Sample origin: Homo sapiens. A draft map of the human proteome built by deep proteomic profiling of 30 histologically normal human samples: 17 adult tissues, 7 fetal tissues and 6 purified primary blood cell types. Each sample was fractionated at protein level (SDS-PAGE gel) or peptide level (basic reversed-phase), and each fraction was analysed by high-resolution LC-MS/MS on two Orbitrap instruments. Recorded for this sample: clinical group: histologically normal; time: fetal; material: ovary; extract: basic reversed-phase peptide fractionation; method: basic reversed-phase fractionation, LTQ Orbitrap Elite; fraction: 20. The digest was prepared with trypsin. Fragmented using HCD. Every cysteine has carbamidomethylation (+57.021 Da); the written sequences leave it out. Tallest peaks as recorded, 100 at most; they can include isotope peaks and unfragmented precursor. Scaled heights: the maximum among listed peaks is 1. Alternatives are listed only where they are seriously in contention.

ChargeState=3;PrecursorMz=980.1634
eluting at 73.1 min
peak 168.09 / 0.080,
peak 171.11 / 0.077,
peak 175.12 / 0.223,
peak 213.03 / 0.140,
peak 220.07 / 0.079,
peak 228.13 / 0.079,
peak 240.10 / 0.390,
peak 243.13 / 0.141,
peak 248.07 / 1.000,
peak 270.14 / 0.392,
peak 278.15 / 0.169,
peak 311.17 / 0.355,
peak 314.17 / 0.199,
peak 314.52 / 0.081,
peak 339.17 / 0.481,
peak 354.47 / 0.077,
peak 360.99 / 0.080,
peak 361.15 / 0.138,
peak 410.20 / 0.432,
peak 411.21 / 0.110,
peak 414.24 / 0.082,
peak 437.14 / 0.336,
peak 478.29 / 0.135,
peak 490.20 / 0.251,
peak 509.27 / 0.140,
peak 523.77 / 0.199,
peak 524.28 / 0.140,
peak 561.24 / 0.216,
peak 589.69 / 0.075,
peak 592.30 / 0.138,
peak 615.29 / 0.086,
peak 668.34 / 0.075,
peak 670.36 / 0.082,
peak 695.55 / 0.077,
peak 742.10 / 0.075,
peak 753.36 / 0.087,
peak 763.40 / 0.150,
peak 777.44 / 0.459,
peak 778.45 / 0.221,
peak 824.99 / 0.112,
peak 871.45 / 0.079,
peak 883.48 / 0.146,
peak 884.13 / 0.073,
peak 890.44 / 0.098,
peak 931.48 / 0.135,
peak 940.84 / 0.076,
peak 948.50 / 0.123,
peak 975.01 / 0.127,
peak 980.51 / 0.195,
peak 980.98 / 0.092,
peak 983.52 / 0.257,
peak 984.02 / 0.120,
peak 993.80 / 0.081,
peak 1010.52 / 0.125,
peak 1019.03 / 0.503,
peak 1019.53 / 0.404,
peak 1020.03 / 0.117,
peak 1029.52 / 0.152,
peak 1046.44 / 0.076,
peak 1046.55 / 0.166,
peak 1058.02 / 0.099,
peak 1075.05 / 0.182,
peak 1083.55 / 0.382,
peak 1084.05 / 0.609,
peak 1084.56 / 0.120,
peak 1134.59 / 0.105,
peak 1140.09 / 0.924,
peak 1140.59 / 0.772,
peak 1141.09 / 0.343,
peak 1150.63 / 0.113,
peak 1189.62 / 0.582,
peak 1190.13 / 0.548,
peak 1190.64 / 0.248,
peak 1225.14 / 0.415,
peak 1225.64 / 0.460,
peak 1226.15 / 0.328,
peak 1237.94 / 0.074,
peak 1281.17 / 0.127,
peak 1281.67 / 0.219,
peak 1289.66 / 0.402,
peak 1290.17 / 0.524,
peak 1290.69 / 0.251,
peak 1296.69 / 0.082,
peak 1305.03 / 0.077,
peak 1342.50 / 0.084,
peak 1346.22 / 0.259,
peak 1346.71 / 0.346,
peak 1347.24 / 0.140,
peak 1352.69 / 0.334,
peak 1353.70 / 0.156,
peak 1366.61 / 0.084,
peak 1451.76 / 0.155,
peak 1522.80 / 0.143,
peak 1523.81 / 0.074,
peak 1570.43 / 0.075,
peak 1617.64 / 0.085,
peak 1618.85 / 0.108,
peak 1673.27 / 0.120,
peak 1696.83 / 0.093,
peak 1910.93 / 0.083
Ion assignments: y1 +R (175.12), y3 +FR (478.29), y6 +VAE (777.44), y9 +PGD (1046.55), y9 2+ (523.77), y10 2+ +H (592.30), y11 +L (1296.69), y15 2+ (883.48), y17 2+ +AE (983.52), y18 2+ +A (1019.03), y19 2+ +E (1083.55), y20 2+ +I (1140.09), y21 2+ +V (1189.62), y22 2+ +A (1225.14), y23 2+ +E (1289.66), y24 2+ +I (1346.22), b2 +SC (248.07), b3 +I (361.15), b4 +E (490.20), b5 +A (561.24), y8-H2O (931.48), y9-NH3 (1029.52), y17-NH3 2+ (975.01), y18-NH3 2+ (1010.52), a2 (220.07), internal AV (171.11), internal IE (243.13), internal IEA (314.17), y9 2+ isotope (524.28), y6 isotope (778.45), y17 2+ isotope (984.02), y18 2+ isotope (1019.53), y18 2+ 2nd isotope (1020.03), y19 2+ isotope (1084.05), y19 2+ 2nd isotope (1084.56), y20 2+ isotope (1140.59), y20 2+ 2nd isotope (1141.09), y21 2+ isotope (1190.13), y21 2+ 2nd isotope (1190.64), y22 2+ isotope (1225.64), y22 2+ 2nd isotope (1226.15), y23 2+ isotope (1290.17), y24 2+ isotope (1346.71)
Candidate: SCIEAVIEAAEQLEVLHPGDVAEFRR (prob. 99%)
Taxon: Homo sapiens; Measured neutral mass: 2937.468 Da; Order not shown by the fragments: S1-C2, A10-E11, Q12-V15, P18-D20, V21-E23, F24-R25